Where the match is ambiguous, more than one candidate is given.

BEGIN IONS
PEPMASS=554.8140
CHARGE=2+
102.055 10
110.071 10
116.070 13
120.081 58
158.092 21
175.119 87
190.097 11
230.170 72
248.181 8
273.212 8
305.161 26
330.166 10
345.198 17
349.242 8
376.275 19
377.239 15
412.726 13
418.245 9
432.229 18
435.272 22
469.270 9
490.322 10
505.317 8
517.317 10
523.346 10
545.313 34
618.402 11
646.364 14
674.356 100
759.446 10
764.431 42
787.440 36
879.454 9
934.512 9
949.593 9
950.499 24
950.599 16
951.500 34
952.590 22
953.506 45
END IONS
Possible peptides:
1) [+229.1629]-DSLELFR	high
Elemental formula: C47[13C]4H82N11[15N]O15
Monoisotopic mass: 1107.6127 Da
Precursor mass error: +0.7 ppm
Explained intensity: 66%
Bonds covered: 6 of 6
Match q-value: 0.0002
Measured neutral mass: 1107.613 Da
What each peak is: 102.055 [Imm-E]; 120.081 [Imm-F]; 158.092 [y1-NH3]; 175.119 [y1]; 230.170 [tag ion]; 305.161 [y2-NH3]; 330.166 [int SLE]; 345.198 [b1]; 418.245 [y3-NH3]; 432.229 [b2]; 435.272 [y3]; 517.317 [a3]; 545.313 [b3]; 646.364 [a4]; 674.356 [b4]; 759.446 [a5]; 764.431 [y6]; 787.440 [b5]; 934.512 [b6]

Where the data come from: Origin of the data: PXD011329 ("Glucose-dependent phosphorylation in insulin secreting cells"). The sample was obtained from Rattus norvegicus. Experimental condition: strain: INS-1E; material: cell lysate; medium: Krebs-Ringer bicarbonate HEPES buffer; multiplexed conditions: high glucose 16.7 mM and low glucose 2.5 mM at 5, 30 and 60 min. Enzyme used for proteolysis: trypsin. The mass spectrometer was LTQ Orbitrap Elite.